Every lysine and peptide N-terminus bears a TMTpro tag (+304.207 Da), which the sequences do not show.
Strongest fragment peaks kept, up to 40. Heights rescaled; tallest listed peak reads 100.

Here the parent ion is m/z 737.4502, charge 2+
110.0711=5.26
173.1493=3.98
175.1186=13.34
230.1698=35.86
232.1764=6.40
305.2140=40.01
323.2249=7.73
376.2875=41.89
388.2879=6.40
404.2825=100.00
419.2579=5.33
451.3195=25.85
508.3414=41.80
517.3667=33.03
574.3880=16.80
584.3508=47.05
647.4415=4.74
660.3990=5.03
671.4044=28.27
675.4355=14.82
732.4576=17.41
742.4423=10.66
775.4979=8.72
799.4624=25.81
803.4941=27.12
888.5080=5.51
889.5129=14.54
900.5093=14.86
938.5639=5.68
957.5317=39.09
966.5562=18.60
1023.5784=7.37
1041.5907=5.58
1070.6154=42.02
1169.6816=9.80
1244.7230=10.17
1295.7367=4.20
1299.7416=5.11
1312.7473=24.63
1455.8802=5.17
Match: VLGTGAYGK
Reliability: 99%
Alternatives: n/a
Formula: C55[13C]14H114N12[15N]4O18
Mass error: +0.7 ppm
Matched intensity: 72%
Bonds covered: 8 of 8
Residues whose order the peaks leave open: none
Assignments: 451.3195 y1, 508.3414 y2, 671.4044 y3, 742.4423 y4, 799.4624 y5, 900.5093 y6, 957.5317 y7, 1070.6154 y8, 404.2825 b1, 517.3667 b2, 574.3880 b3, 675.4355 b4, 732.4576 b5, 803.4941 b6, 966.5562 b7, 1023.5784 b8, 376.2875 a1, 647.4415 a4, 775.4979 a6, 938.5639 a7, 305.2140 cleaved tag

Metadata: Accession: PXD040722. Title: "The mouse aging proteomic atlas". Taxonomy: Mus musculus. Proteomic atlas of aging across eight mouse tissues (aorta, brain, heart, kidney, liver, lung, gastrocnemius muscle, abdominal skin) from male mice aged 6, 15, 24 and 30 months, with 4 biological replicates per age. Whole-tissue lysates and, for five tissues, a low-soluble protein-enriched fraction were analysed with TMT16plex labelling, so each multiplexed run combines all ages. The sample: strain: C57BL/6J; genotype: wild type; mixed in run: ages 6, 15, 24 and 30 months. Proteolytic enzyme: trypsin. For these measurements the instrument was Orbitrap Fusion Lumos.